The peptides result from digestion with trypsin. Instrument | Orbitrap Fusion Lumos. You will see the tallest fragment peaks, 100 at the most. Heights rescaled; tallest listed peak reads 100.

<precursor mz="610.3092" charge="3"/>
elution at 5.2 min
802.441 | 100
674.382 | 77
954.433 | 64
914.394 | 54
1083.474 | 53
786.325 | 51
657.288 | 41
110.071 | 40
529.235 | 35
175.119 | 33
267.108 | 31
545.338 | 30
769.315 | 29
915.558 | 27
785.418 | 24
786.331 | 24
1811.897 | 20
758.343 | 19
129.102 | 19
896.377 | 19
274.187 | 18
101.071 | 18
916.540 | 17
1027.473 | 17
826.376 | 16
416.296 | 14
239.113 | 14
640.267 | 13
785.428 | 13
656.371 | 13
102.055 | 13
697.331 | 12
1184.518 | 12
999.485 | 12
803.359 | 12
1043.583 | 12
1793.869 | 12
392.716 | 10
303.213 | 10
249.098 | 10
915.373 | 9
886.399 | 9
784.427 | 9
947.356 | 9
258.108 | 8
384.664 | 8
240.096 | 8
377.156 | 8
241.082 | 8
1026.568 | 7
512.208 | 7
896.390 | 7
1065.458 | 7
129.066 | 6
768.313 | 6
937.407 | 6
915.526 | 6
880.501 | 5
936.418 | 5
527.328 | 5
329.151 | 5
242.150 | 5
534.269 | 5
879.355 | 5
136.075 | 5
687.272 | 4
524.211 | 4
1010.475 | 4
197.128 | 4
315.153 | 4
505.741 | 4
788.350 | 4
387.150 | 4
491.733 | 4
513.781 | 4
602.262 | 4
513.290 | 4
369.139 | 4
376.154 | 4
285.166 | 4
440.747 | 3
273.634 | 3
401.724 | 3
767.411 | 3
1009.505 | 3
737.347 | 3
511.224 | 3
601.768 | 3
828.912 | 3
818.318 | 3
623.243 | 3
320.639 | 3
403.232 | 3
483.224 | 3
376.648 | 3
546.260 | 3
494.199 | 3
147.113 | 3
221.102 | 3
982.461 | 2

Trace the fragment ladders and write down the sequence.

The uncharged mass of the precursor at m/z 610.3092 (3+) is 1827.906 Da.

y series from the C-terminal end, starting value H2O + H+ (19.018):
y1 175.119: +156.101 = R
y2 303.213: +128.094 = K
y3 416.296: +113.083 = L/I
y4 545.338: +129.042 = E
y5 674.382: +129.044 = E
y6 802.441: +128.059 = Q
y7 915.526: +113.085 = L/I
y8 1043.583: +128.057 = Q
Remaining mass between the last y ion and MH+: 785.33 = a gap that this step does not resolve

b ladder, read from the N-terminal end, beginning with a proton (1.007):
b2 285.166: +284.159 = a gap, perhaps Q + R
b4 529.235: +244.069 = a gap, perhaps D + E, or M(+15.99) + P
b5 657.288: +128.053 = Q
b6 786.331: +129.043 = E
b7 914.394: +128.063 = Q
b8 1027.473: +113.079 = L/I

Partial sequence: (284.159 Da)(244.069 Da)QEQLQEELKR. L is written for L/I.

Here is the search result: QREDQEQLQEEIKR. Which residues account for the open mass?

284.159 Da is QR, whose residues add up to 284.160.
244.069 Da is ED, whose residues add up to 244.070.
Its calculated mass is 1827.908 Da, and the precursor gives 1827.906.

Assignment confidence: 0.99
Peaks accounted for: 175.119 -> y1, 303.213 -> y2, 416.296 -> y3, 545.338 -> y4, 674.382 -> y5, 802.441 -> y6, 401.724 -> y6^2, 915.526 -> y7, 1043.583 -> y8, 285.166 -> b2, 529.235 -> b4, 657.288 -> b5, 329.151 -> b5^2, 786.331 -> b6, 914.394 -> b7, 1027.473 -> b8, 527.328 -> y4-H2O, 656.371 -> y5-H2O, 784.427 -> y6-H2O, 785.418 -> y6-NH3, 392.716 -> y6-H2O^2, 513.290 -> y8-H2O^2, 513.781 -> y8-NH3^2, 511.224 -> b4-H2O, 512.208 -> b4-NH3, 640.267 -> b5-NH3, 320.639 -> b5-NH3^2, 769.315 -> b6-NH3, 384.664 -> b6-H2O^2, 896.390 -> b7-H2O, 101.071 -> a1, 758.343 -> a6, 886.399 -> a7, 999.485 -> a8, 240.096 -> int QE-H2O, 242.150 -> int QL, 258.108 -> int QE, 369.139 -> int QEE-H2O, 387.150 -> int QEE, 102.055 -> immonium E